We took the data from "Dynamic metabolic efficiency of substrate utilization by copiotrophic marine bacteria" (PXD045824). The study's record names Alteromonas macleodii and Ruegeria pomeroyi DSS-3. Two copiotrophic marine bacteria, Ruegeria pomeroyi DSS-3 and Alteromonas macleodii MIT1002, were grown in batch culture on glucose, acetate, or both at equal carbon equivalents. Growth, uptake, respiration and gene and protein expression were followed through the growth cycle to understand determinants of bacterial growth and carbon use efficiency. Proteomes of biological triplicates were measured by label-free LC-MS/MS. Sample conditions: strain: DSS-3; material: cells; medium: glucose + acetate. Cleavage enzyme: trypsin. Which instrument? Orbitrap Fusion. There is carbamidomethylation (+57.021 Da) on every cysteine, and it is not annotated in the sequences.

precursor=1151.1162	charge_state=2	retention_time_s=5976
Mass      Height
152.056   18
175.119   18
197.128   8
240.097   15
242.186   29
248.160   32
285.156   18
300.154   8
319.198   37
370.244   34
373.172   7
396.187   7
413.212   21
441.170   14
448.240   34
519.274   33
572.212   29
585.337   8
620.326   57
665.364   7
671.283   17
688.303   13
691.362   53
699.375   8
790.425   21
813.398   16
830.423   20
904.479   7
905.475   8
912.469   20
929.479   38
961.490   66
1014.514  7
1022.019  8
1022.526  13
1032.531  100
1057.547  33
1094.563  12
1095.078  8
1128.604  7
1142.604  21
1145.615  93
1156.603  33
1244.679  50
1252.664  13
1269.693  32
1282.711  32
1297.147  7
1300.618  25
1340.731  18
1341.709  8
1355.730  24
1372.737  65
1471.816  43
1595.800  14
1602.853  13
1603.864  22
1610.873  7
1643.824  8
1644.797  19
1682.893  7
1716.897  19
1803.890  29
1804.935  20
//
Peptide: IKQQSNMVQVIAGNVATAEATK 99%
PTMs: none
Precursor mass error: +0.9 ppm
Share of listed intensity explained: 77%
Source protein: Inosine-5'-monophosphate dehydrogenase (guaB, Q5LRT5)
Protein positions: 261-282
Residues whose order the peaks leave open: Q4-S5, T21-K22
Annotated peaks: {"242.186": "b2", "248.160": "y2", "285.156": "internal NVA", "319.198": "y3", "370.244": "b3", "373.172": "internal ATAE", "448.240": "y4", "519.274": "y5", "585.337": "b5", "620.326": "y6", "691.362": "y7", "699.375": "b6", "790.425": "y8", "813.398": "b7-NH3", "830.423": "b7", "904.479": "y9", "905.475": "y9 13C", "912.469": "b8-NH3", "929.479": "b8", "961.490": "y10", "1014.514": "y11-H2O", "1022.019": "y20-NH3++", "1022.526": "y20-NH3++ 13C", "1032.531": "y11", "1057.547": "b9", "1094.563": "y21++", "1128.604": "y12-NH3", "1142.604": "precursor-NH3++", "1145.615": "y12", "1156.603": "b10", "1244.679": "y13", "1252.664": "b11-NH3", "1269.693": "b11", "1340.731": "b12", "1355.730": "y14-NH3", "1372.737": "y14", "1471.816": "y15", "1602.853": "y16", "1603.864": "y16 13C", "1610.873": "b15", "1716.897": "y17"}